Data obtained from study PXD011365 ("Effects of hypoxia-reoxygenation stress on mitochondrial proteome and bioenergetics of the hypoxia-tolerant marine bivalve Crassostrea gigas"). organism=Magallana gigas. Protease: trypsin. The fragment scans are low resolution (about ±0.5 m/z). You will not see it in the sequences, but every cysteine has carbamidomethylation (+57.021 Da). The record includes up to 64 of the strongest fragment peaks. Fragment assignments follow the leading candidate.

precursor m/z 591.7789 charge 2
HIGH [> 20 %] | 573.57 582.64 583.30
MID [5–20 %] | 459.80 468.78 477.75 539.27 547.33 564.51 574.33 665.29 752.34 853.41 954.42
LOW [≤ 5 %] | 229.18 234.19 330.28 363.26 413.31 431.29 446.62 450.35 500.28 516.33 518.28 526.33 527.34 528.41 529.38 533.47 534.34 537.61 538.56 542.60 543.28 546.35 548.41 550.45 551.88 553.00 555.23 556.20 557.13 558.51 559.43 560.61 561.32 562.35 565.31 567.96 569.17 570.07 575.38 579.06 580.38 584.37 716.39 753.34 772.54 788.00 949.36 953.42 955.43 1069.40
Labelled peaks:
665.29 → y6
752.34 → y7 +S
853.41 → y8 +T
954.42 → y9 +T
477.75 → y9++
229.18 → b2 +LD
547.33 → y5-NH3
413.31 → b4-H2O
582.64 → prec-H2O++
548.41 → y5-NH3 iso1
753.34 → y7 iso1
955.43 → y9 iso1
First choice: LDTTSTNSESK [99%]
PTMs: none
Mass error: +1.7 ppm
Explained intensity: 46%
Cleavages seen: 4 of 10
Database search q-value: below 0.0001
Protein: Ankyrin-2 (CGI_10019530, K1Q086)
Measured neutral mass: 1181.543 Da
Order not shown by the fragments: L1-D2, T6-K11